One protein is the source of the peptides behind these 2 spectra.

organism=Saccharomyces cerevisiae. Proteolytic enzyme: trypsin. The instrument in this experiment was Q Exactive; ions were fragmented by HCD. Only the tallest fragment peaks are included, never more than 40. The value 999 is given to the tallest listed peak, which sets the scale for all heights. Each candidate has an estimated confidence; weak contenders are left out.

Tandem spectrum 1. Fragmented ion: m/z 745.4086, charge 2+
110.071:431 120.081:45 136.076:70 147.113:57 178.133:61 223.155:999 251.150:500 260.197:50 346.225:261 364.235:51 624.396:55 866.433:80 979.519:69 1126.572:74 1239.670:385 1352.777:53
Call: HIIFLSNQNYLK, 0.99
Fragment annotation:
223.155  a2
251.150  b2
110.071  imm H
1239.670  y10
346.225  b3-18
866.433  y7
136.076  imm Y
979.519  y8
147.113  y1
364.235  b3
260.197  y2
120.081  imm F

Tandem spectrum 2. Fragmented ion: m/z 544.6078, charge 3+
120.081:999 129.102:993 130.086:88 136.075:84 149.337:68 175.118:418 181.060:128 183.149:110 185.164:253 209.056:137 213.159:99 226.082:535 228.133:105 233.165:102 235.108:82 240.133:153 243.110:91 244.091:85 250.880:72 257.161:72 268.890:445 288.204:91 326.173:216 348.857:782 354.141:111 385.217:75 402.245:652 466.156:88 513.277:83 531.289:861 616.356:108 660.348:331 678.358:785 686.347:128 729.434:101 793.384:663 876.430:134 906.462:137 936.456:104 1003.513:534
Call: ENQEKPLDFENIR, 0.99
Fragment annotation:
120.081  imm F
531.289  y4
678.358  y5
793.384  y6
402.245  y3
226.082  b2-18
1003.513  y8
175.118  y1
660.348  y5-18
906.462  y7
686.347  y11-17(2+)
354.141  b3-18
228.133  int(NI)
936.456  b8-18
288.204  y2
243.110  int(NQ)
244.091  b2
513.277  y4-18
385.217  y3-17

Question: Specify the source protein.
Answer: Nucleolar complex protein 14 (NOP14, Q99207).

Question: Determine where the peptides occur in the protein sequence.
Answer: HIIFLSNQNYLK (432-443), ENQEKPLDFENIR (580-592).

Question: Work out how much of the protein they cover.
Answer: Sequence coverage: 25/810 residues, 3%.